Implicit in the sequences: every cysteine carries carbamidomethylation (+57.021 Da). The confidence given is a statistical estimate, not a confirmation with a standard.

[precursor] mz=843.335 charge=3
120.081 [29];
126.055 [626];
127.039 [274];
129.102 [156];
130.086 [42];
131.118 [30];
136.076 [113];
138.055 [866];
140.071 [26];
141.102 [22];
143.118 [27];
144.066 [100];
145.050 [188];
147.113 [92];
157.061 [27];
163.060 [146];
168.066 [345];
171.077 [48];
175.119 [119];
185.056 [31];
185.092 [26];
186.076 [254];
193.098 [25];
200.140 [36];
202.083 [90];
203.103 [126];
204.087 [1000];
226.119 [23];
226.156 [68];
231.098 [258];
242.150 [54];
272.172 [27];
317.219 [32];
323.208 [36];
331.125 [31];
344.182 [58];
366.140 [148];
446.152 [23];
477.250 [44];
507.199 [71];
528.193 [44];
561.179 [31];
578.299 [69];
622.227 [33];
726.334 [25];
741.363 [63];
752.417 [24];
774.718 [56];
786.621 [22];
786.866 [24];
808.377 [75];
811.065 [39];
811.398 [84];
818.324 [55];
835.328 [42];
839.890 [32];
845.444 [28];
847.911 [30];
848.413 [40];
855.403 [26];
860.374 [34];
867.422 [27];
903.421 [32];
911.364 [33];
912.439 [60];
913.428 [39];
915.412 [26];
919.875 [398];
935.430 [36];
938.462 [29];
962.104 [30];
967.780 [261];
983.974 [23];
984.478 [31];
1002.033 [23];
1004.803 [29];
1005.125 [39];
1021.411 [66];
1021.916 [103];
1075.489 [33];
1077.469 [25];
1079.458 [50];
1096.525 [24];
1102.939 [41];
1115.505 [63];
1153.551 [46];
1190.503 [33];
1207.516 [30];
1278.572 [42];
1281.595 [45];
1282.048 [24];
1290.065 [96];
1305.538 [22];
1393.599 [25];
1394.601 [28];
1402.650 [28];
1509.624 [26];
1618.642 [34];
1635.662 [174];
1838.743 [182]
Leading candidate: SNEDDYGN[Glycan:HexNAc2Hex3]YTCGLK
P(correct): 90%
Modified residues: an N-glycan of composition HexNAc2Hex3 on N8 | Formula: C101H154N20O53S | Cleavages seen: 10 of 13 | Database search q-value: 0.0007 | Observed mass: 2526.983 Da | Order not fixed by the main ion series: S1-N2, Y6-G7, G12-L13
Peak assignments:
147.113 y1
317.219 y3
477.250 y4
578.299 y5
741.363 y6
855.403 y7
1075.489 y9
1305.538 y11
202.083 b2
331.125 b3
446.152 b4
561.179 b5
129.102 y1-H2O
130.086 y1-NH3
185.056 b2-NH3
138.055 ox HexNAc fragment
144.066 ox HexNAc fragment
168.066 ox HexNAc-2H2O
186.076 ox HexNAc-H2O
204.087 ox HexNAc
366.140 ox HexHexNAc
528.193 ox Hex2HexNAc
919.875 Y1^2+
1021.411 Y2^2+
1635.662 Y0
1838.743 Y1
136.076 imm. Y
1021.916 Y2^2+ 13C

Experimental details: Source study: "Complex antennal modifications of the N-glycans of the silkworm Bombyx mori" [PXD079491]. Sample from Bombyx mori. The study characterises the N-glycome and N-glycoproteome of the silkworm Bombyx mori larvae and pupae, including virus-susceptible and virus-resistant strains, and finds glucuronylated and phosphorylcholine-modified glycans. The deposited run is a HILIC-enriched tryptic glycopeptide sample used to identify which proteins carry these glycans. The sample: extract: HILIC glycopeptide enrichment, trypsin in-solution digest. Protease used: trypsin. Instrument used: Q Exactive HF. Fragmentation used: HCD.